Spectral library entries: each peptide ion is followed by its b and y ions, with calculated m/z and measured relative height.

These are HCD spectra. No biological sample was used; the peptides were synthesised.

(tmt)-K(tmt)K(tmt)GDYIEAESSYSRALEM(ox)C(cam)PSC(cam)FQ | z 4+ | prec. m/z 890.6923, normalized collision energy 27
147.076	58	y1
294.145	71	y2
372.916	1	b4³⁺
454.175	16	y3
531.659	1	b8³⁺
541.208	2	y4
558.871	24	b4²⁺
574.673	7	b9³⁺
603.684	6	b10³⁺
632.694	4	b11³⁺
638.260	45	y5
687.049	3	b12³⁺
696.945	4	b6²⁺
716.059	3	b13³⁺
761.466	6	b7²⁺
768.093	16	b14³⁺
791.772	16	b15³⁺
798.291	16	y6
829.467	65	b16³⁺
861.506	7	b9²⁺
872.481	67	b17³⁺
905.022	2	b10²⁺
921.493	67	b18³⁺
945.326	3	y7
948.538	4	b11²⁺
974.836	100	b19³⁺
1036.198	46	b21³⁺
1073.585	2	b13²⁺
1089.542	45	b22³⁺
1138.564	21	b23³⁺
1187.155	2	b15²⁺
1243.697	2	b16²⁺
1381.736	2	b18²⁺

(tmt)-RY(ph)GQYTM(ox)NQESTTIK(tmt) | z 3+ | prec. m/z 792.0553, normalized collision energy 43
193.639	1	b1²⁺
343.665	5	b3²⁺
376.276	100	y1
386.271	10	b1
407.694	11	b4²⁺
489.226	13	b5²⁺
489.360	47	y2
539.750	17	b6²⁺
590.407	44	y3
613.267	3	b7²⁺
648.837	3	y9²⁺
670.289	5	b8²⁺
686.322	7	b3
691.455	25	y4
778.487	41	y5
814.381	10	b4
907.530	15	y6
977.444	6	b5
1035.588	2	y7
1078.492	2	b6

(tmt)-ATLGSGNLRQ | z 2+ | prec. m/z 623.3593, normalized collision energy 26
147.076	7	y1
301.207	30	b1
402.255	22	b2
473.259	15	y9²⁺
515.339	26	b3
550.325	100	b9²⁺
659.393	7	b5
674.358	6	y6
716.414	11	b6
731.379	31	y7
830.457	25	b7
844.464	22	y8
943.541	25	b8
945.511	77	y9

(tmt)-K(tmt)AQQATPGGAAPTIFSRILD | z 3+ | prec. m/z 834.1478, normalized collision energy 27
294.218	1	b1²⁺
393.766	3	b3²⁺
457.795	10	b4²⁺
493.313	21	b5²⁺
531.303	6	y9²⁺
543.837	100	b6²⁺
603.346	1	y5
620.874	5	b8²⁺
649.385	6	b9²⁺
684.904	15	b10²⁺
707.888	22	y14²⁺
720.422	33	b11²⁺
750.414	3	y6
758.412	4	y15²⁺
786.524	2	b3
819.472	13	b13²⁺
863.499	2	y7
876.014	3	b14²⁺
914.582	1	b4
964.546	1	y8
985.620	3	b5
1061.599	20	y9
1086.667	14	b6
1132.636	4	y10
1203.673	2	y11
1260.695	1	y12
1317.716	3	y13
1414.769	21	y14
1439.837	1	b11
1515.817	2	y15

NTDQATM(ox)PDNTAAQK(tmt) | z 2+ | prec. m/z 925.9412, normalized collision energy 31
216.098	13	b2
376.276	14	y1
459.183	4	b4
504.334	6	y2
530.221	6	b5
537.293	4	y8²⁺
575.371	11	y3
646.409	6	y4
747.456	9	y5
778.304	4	b7
861.499	14	y6
1073.579	100	y8
1220.614	12	y9
1321.662	12	y10